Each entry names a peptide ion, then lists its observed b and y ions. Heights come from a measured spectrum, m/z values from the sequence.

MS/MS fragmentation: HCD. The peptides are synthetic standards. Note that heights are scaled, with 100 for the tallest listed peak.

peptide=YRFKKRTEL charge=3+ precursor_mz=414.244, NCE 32
<peaks>
• mz:132.102 ab:42 y1+
• mz:320.172 ab:58 b2+
• mz:323.698 ab:10 y5++
• mz:362.219 ab:8 b5++
• mz:387.745 ab:6 y6++
• mz:440.269 ab:19 b6++
• mz:461.279 ab:10 y7++
• mz:467.240 ab:15 b3+
• mz:490.793 ab:15 b7++
• mz:518.293 ab:52 y4+
• mz:539.330 ab:17 y8++
• mz:555.314 ab:100 b8++
• mz:595.335 ab:35 b4+
• mz:646.388 ab:73 y5+
• mz:723.430 ab:6 b5+
• mz:774.483 ab:6 y6+
</peaks>

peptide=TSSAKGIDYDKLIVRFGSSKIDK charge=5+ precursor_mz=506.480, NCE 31
<peaks>
• mz:147.113 ab:66 y1+
• mz:189.087 ab:45 b2+
• mz:262.140 ab:43 y2+
• mz:295.679 ab:3 y5++
• mz:347.156 ab:3 b4+
• mz:375.224 ab:18 y3+
• mz:417.247 ab:6 y11+++
• mz:454.942 ab:12 y12+++
• mz:475.251 ab:3 b5+
• mz:497.640 ab:25 y13+++
• mz:519.291 ab:6 y9++
• mz:535.982 ab:12 y14+++
• mz:568.825 ab:51 y10++
• mz:590.337 ab:60 y15+++
• mz:625.367 ab:100 y11++
• mz:628.679 ab:28 y16+++
• mz:645.357 ab:8 b7+
• mz:666.374 ab:5 y17+++
• mz:681.909 ab:74 y12++
• mz:685.381 ab:48 y18+++
• mz:728.079 ab:23 y19+++
• mz:745.956 ab:15 y13++
• mz:751.758 ab:8 y20+++
• mz:756.418 ab:6 b21+++
• mz:760.384 ab:8 b8+
• mz:803.470 ab:15 y14++
• mz:885.001 ab:3 y15++
• mz:942.515 ab:6 y16++
• mz:1027.568 ab:5 y18++
</peaks>

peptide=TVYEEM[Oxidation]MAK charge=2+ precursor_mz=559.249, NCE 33
<peaks>
• mz:147.113 ab:10 y1+
• mz:201.123 ab:45 b2+
• mz:218.150 ab:7 y2+
• mz:349.190 ab:10 y3+
• mz:459.191 ab:6 y7++
• mz:496.226 ab:11 y4+
• mz:625.268 ab:27 y5+
• mz:754.311 ab:36 y6+
• mz:917.374 ab:100 y7+
</peaks>

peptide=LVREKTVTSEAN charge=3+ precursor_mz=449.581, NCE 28
<peaks>
• mz:133.061 ab:100 y1+
• mz:204.098 ab:10 y2+
• mz:213.160 ab:4 b2+
• mz:364.227 ab:1 b6++
• mz:369.261 ab:3 b3+
• mz:413.761 ab:3 b7++
• mz:464.285 ab:8 b8++
• mz:498.303 ab:2 b4+
• mz:507.801 ab:10 b9++
• mz:572.322 ab:32 b10++
• mz:607.841 ab:28 b11++
• mz:626.398 ab:3 b5+
• mz:727.446 ab:2 b6+
• mz:826.515 ab:4 b7+
• mz:927.562 ab:3 b8+
</peaks>

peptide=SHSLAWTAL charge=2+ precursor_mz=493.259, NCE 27
<peaks>
• mz:132.102 ab:89 y1+
• mz:203.139 ab:100 y2+
• mz:225.098 ab:11 b2+
• mz:304.187 ab:15 y3+
• mz:312.130 ab:6 b3+
• mz:341.669 ab:5 b6++
• mz:392.193 ab:24 b7++
• mz:425.214 ab:11 b4+
• mz:427.711 ab:6 b8++
• mz:490.266 ab:2 y4+
• mz:496.251 ab:54 b5+
• mz:682.331 ab:55 b6+
• mz:783.378 ab:83 b7+
• mz:854.416 ab:56 b8+
</peaks>

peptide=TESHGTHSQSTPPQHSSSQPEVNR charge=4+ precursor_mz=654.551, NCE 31
<peaks>
• mz:175.119 ab:5 y1+
• mz:231.098 ab:26 b2+
• mz:289.162 ab:3 y2+
• mz:307.666 ab:11 y5++
• mz:318.130 ab:3 b3+
• mz:375.662 ab:8 b7++
• mz:388.230 ab:6 y3+
• mz:419.178 ab:9 b8++
• mz:455.188 ab:4 b4+
• mz:483.207 ab:15 b9++
• mz:488.239 ab:3 y13+++
• mz:512.210 ab:3 b5+
• mz:517.273 ab:4 y4+
• mz:526.723 ab:7 b10++
• mz:538.241 ab:7 b15+++
• mz:567.252 ab:11 b16+++
• mz:570.773 ab:20 y10++
• mz:577.247 ab:10 b11++
• mz:596.263 ab:4 b17+++
• mz:613.258 ab:5 b6+
• mz:614.326 ab:65 y5+
• mz:625.273 ab:6 b18+++
• mz:667.960 ab:4 b19+++
• mz:674.300 ab:4 b13++
• mz:683.329 ab:10 y12++
• mz:721.005 ab:11 y20+++
• mz:731.855 ab:100 y13++
• mz:738.329 ab:11 b14++
• mz:742.384 ab:6 y6+
• mz:750.317 ab:9 b7+
• mz:766.692 ab:10 y21+++
• mz:782.379 ab:9 y14++
• mz:795.702 ab:34 y22+++
• mz:825.895 ab:12 y15++
• mz:829.416 ab:13 y7+
• mz:837.349 ab:4 b8+
• mz:889.924 ab:5 y16++
• mz:916.448 ab:36 y8+
• mz:933.440 ab:5 y17++
• mz:1001.970 ab:3 y18++
• mz:1003.480 ab:35 y9+
• mz:1140.539 ab:10 y10+
• mz:1153.487 ab:6 b11+
• mz:1268.598 ab:3 y11+
• mz:1365.651 ab:5 y12+
</peaks>

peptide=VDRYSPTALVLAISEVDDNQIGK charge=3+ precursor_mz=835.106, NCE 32
<peaks>
• mz:147.113 ab:25 y1+
• mz:204.134 ab:57 y2+
• mz:317.218 ab:22 y3+
• mz:445.277 ab:4 y4+
• mz:445.722 ab:30 b8++
• mz:502.264 ab:96 b9++
• mz:551.798 ab:100 b10++
• mz:559.320 ab:20 y5+
• mz:608.340 ab:42 b11++
• mz:621.299 ab:10 b5+
• mz:643.859 ab:17 b12++
• mz:674.347 ab:24 y6+
• mz:789.374 ab:47 y7+
• mz:819.400 ab:14 b7+
• mz:888.442 ab:50 y8+
• mz:890.437 ab:55 b8+
• mz:1003.521 ab:83 b9+
• mz:1017.485 ab:34 y9+
• mz:1067.057 ab:3 y20++
• mz:1102.589 ab:70 b10+
• mz:1104.517 ab:89 y10+
• mz:1215.673 ab:17 b11+
• mz:1217.601 ab:37 y11+
• mz:1286.710 ab:34 b12+
• mz:1288.638 ab:25 y12+
• mz:1399.794 ab:7 b13+
• mz:1401.722 ab:12 y13+
</peaks>